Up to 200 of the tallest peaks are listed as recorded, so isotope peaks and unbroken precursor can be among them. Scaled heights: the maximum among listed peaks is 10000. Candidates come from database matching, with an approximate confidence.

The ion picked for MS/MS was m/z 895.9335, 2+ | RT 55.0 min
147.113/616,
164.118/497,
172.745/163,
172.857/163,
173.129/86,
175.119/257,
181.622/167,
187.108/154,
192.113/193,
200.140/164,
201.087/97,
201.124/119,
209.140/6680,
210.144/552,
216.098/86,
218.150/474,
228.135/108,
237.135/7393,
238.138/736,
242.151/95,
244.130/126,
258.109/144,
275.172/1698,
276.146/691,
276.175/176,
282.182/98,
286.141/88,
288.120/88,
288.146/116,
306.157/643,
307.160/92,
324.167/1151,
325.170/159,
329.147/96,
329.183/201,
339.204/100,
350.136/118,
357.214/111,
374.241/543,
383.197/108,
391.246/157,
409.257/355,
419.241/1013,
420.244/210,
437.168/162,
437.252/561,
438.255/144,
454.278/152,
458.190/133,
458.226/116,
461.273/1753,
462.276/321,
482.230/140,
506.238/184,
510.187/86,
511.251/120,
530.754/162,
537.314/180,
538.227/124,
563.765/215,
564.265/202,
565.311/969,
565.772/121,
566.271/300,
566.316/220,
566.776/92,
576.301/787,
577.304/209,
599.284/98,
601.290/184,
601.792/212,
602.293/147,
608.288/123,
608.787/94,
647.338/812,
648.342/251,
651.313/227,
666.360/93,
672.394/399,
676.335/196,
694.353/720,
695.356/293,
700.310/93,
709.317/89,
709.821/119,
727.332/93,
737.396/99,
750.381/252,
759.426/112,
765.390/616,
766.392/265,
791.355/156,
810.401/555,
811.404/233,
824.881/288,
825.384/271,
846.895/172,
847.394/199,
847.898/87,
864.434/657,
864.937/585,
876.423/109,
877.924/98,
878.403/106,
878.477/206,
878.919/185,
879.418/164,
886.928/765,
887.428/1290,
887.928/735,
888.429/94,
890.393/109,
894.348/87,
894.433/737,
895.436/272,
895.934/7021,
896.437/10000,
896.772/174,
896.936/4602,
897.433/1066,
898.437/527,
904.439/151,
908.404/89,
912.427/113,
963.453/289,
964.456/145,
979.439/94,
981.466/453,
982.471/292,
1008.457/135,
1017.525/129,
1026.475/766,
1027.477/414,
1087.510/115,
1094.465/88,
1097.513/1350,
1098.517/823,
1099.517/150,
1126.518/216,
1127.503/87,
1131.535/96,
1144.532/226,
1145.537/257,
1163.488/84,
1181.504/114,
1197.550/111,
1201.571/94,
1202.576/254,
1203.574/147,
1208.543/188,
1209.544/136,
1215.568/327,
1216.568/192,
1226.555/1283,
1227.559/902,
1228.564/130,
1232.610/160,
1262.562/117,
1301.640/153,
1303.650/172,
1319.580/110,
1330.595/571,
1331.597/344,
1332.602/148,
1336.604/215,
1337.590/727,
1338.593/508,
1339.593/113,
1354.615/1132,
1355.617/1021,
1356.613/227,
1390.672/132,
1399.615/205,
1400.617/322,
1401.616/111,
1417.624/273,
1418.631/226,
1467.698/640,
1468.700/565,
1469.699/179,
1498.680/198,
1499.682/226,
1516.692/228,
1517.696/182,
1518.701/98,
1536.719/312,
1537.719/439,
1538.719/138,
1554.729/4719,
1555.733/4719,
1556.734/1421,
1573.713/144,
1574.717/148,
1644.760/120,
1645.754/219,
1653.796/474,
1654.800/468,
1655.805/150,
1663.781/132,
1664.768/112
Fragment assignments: y1 +K at 147.11, y2 +A at 218.15, y3 +G at 275.17, y4 +V at 374.24, y5 +S at 461.27, y6 +D at 576.30, y7 +A at 647.34, y8 +Y at 810.40, y10 +ES at 1026.48, y11 +A at 1097.51, y12 +E at 1226.56, y13 +Q at 1354.62, y14 +I at 1467.70, y15 +S at 1554.73, y16 +V at 1653.80, b2 +HV at 237.14, b3 +S at 324.17, b4 +I at 437.25, b5 +Q at 565.31, b6 +E at 694.35, b7 +A at 765.39, b9 +ES at 981.47, b10 +Y at 1144.53, b11 +A at 1215.57, b11++ at 608.29, b12 +D at 1330.60, b13 +S at 1417.62, b13++ at 709.32, b14 +V at 1516.69, b15 +G at 1573.71, b16 +A at 1644.76, y2-H2O at 200.14, y2-NH3 at 201.12, y4-NH3 at 357.21, y10-H2O at 1008.46, y12-H2O at 1208.54, y13-H2O at 1336.60, y13-NH3 at 1337.59, y15-H2O at 1536.72, b3-H2O at 306.16, b4-H2O at 419.24, b8-H2O at 876.42, b9-H2O at 963.45, b9-H2O++ at 482.23, b10-H2O at 1126.52, b10-NH3 at 1127.50, b10-H2O++ at 563.77, b11-H2O at 1197.55, b11-H2O++ at 599.28, b13-H2O at 1399.62, b13-H2O++ at 700.31, b14-H2O at 1498.68, a2 at 209.14, a4 at 409.26, a5 at 537.31, a6 at 666.36, a7 at 737.40, precursor-H2O++ at 886.93, precursor-NH3++ at 887.43, precursor++ at 895.93, internal VS at 187.11, internal EA at 201.09, internal VGA at 228.14, internal IQ at 242.15, internal SVG at 244.13, internal QE at 258.11, internal AES at 288.12, internal QEA at 329.15, internal SIQ at 329.18, internal YAD at 350.14, internal SYAD at 437.17, internal QEAE at 458.19, internal SIQE at 458.23, a2 M+1 at 210.14, b2 M+1 at 238.14, y3 M+1 at 276.18, b3-H2O M+1 at 307.16, b3 M+1 at 325.17, b4-H2O M+1 at 420.24, b4 M+1 at 438.26, y5 M+1 at 462.28, b10-H2O++ M+1 at 564.27, b5 M+1 at 566.32, y6 M+1 at 577.30, b11++ M+1 at 608.79, y7 M+1 at 648.34, b6 M+1 at 695.36, b13++ M+1 at 709.82, b7 M+1 at 766.39, y8 M+1 at 811.40, precursor-NH3++ M+1 at 887.93, precursor-NH3++ M+2 at 888.43, precursor++ M+1 at 896.44, precursor++ M+2 at 896.94, precursor++ M+3 at 897.43, b9-H2O M+1 at 964.46, b9 M+1 at 982.47, y10 M+1 at 1027.48, y11 M+1 at 1098.52, y11 M+2 at 1099.52, b10 M+1 at 1145.54, y12-H2O M+1 at 1209.54, b11 M+1 at 1216.57, y12 M+1 at 1227.56, y12 M+2 at 1228.56, b12 M+1 at 1331.60, b12 M+2 at 1332.60, y13-NH3 M+1 at 1338.59, y13-NH3 M+2 at 1339.59, y13 M+1 at 1355.62, y13 M+2 at 1356.61, b13-H2O M+1 at 1400.62, b13-H2O M+2 at 1401.62, b13 M+1 at 1418.63, y14 M+1 at 1468.70, y14 M+2 at 1469.70, b14-H2O M+1 at 1499.68, b14 M+1 at 1517.70, b14 M+2 at 1518.70, y15-H2O M+1 at 1537.72, y15-H2O M+2 at 1538.72, y15 M+1 at 1555.73, y15 M+2 at 1556.73, b15 M+1 at 1574.72, b16 M+1 at 1645.75, y16 M+1 at 1654.80, y16 M+2 at 1655.81
Ranked matches: {"HVSIQEAESYADSVGAK": "99%"}
Chemical formula: C76H119N21O29; Theoretical neutral mass: 1789.8483 Da; Bond coverage: 15 of 16; Observed mass: 1789.852 Da

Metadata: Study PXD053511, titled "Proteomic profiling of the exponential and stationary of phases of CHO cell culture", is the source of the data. Species of origin: Cricetulus griseus. Sample details: strain: CHO-K1GS (non-antibody producing); material: cell pellet; medium: CD FortiCHO with 4 mM L-glutamine; treatment: cycloheximide before harvest; dose: 100 µg/ml for 5 min; time: 96 h (exponential phase). Cleaved with trypsin. Measured on Orbitrap Eclipse (HCD).